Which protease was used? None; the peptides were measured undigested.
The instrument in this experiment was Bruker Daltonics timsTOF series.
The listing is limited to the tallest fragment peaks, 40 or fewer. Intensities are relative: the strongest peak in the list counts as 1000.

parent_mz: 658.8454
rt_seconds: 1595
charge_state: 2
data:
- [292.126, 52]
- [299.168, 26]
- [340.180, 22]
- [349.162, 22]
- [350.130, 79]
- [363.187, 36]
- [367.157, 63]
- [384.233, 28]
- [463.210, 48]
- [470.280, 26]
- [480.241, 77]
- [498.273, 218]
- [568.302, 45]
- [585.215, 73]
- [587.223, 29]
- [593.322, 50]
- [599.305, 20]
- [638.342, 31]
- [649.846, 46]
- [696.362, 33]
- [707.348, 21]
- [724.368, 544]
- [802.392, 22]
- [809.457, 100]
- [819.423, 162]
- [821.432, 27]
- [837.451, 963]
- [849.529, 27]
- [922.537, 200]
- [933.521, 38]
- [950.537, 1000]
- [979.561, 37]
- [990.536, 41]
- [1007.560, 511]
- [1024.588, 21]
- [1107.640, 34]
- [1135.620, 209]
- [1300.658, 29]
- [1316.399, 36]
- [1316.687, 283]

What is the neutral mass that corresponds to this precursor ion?
Using (m/z − 1.00728) × 2, the mass is 1315.676 Da.

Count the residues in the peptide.
Peptide length = 11 residues.

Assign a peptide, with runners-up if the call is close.
  RINNPELLGQY (high, 99%)

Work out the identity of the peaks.
367.16 y_3 +GQY
480.24 y_4 +L
593.32 y_5 +L
819.42 y_7 +PE
384.23 b_3 +RIN
498.27 b_4 +N
724.37 b_6 +PE
837.45 b_7 +L
950.54 b_8 +L
1007.56 b_9 +G
1135.62 b_10 +Q
568.30 b_10^2
292.13 y_2-H2O
350.13 y_3-NH3
463.21 y_4-NH3
802.39 y_7-NH3
707.35 b_6-NH3
933.52 b_8-NH3
990.54 b_9-NH3
470.28 a_4
809.46 a_7
922.54 a_8
979.56 a_9
649.85 parent-H2O^2
1316.69 parent
299.17 int LGQ
340.18 int PEL
638.34 int PELLGQ